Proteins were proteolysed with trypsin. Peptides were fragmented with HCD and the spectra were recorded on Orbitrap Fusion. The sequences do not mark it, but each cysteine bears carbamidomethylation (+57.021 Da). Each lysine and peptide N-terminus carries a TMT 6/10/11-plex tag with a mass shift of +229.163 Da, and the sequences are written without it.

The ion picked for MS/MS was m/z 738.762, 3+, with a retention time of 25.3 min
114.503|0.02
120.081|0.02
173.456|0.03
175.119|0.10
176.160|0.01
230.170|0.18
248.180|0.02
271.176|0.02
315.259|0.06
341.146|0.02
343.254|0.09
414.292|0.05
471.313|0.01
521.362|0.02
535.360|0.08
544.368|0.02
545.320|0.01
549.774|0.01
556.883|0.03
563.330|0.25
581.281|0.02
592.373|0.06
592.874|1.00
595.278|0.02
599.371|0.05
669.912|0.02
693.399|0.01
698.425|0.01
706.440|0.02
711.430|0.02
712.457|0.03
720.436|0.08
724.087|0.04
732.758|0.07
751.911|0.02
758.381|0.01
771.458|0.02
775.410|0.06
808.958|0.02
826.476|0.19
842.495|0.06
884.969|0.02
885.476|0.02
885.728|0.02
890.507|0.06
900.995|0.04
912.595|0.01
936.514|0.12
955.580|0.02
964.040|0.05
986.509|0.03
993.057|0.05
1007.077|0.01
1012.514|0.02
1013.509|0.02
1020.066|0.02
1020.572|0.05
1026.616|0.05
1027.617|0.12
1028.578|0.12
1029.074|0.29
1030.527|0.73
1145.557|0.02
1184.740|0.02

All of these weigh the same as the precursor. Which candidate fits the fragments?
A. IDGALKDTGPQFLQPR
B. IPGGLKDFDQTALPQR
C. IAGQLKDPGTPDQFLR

C
Count the b and y ions that match: 4 for A, 4 for B and 22 for C.

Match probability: 99%
Peak identities: 175.119 y(1), 563.330 y(4), 775.410 y(6), 1030.527 y(9), 1145.557 y(10), 751.911 y(11)^2, 900.995 y(14)^2, 936.514 y(15)^2, 343.254 b(1), 414.292 b(2), 471.313 b(3), 599.371 b(4), 712.457 b(5), 535.360 b(6)^2, 1184.740 b(7), 592.874 b(7)^2, 669.912 b(9)^2, 720.436 b(10)^2, 826.476 b(12)^2, 890.507 b(13)^2, 964.040 b(14)^2, 1020.572 b(15)^2, 271.176 y(2)-17, 545.320 y(4)-18, 758.381 y(6)-17, 1012.514 y(9)-18, 1013.509 y(9)-17, 711.430 b(10)-18^2, 315.259 a(1), 732.758 precursor-18^3, 341.146 PDQ internal, 120.081 imm. F, 230.170 whole tag